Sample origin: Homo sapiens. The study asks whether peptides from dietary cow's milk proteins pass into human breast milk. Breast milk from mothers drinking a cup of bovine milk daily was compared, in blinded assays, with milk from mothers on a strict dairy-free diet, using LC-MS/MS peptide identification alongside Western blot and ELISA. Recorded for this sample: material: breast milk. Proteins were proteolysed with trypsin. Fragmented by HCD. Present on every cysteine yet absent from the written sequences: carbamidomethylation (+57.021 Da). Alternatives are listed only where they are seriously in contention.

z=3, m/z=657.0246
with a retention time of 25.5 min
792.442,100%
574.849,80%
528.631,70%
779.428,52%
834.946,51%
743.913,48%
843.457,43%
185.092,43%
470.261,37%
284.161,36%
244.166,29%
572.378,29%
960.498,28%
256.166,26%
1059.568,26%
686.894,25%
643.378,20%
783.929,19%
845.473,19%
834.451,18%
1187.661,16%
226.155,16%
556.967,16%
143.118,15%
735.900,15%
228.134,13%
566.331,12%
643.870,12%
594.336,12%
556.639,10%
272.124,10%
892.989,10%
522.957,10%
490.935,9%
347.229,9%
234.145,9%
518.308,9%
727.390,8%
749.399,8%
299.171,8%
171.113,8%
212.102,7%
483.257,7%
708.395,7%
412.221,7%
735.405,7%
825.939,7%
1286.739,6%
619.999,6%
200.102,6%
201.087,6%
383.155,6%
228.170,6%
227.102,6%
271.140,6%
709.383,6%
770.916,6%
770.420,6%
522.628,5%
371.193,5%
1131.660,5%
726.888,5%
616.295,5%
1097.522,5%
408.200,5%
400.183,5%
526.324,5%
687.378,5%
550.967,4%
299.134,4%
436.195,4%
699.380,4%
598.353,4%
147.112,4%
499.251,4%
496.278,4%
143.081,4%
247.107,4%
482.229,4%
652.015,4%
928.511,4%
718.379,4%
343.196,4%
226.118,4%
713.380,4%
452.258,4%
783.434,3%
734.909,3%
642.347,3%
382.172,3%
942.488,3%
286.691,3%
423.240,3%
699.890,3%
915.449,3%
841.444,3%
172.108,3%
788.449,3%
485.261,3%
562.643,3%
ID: [+42.0106]-AAVQAAEVKVDGSEPKLSK (very high)
Mass error: -0.4 ppm
Explained intensity: 52%
Backbone bonds with an ion: 16 of 18
Protein: Lysine--tRNA ligase (KARS1, Q15046)
Residues: 2-20
Peak annotations: 143.081: internal AA; 143.118: internal AV-CO; 147.112: y1; 171.113: internal AV; 172.108: internal QA-CO; 185.092: b2; 200.102: internal QA; 201.087: internal AE; 226.155: internal PK; 227.102: internal EP; 228.134: internal VQ; 228.170: internal VK; 234.145: y2; 256.166: a3; 271.140: internal QAA; 272.124: internal AAE; 284.161: b3; 286.691: y5^2; 299.171: internal AVQ; 343.196: internal KVD; 347.229: y3; 371.193: internal AAEV; 400.183: internal QAAE; 412.221: b4; 423.240: y8^2; 483.257: b5; 496.278: b10-H2O^2; 562.643: y16^3; 572.378: y5; 594.336: y11^2; 643.870: y12^2; 699.380: y13-H2O^2; 708.395: y13^2; 734.909: y14-H2O^2; 743.913: y14^2; 770.420: y15-H2O^2; 770.916: y15-NH3^2; 779.428: y15^2; 788.449: y7; 834.451: y16-H2O^2; 834.946: y16-NH3^2; 843.457: y16^2; 845.473: y8; 892.989: y17^2; 928.511: y18^2; 942.488: y9-H2O; 960.498: y9; 1059.568: y10; 1187.661: y11; 1286.739: y12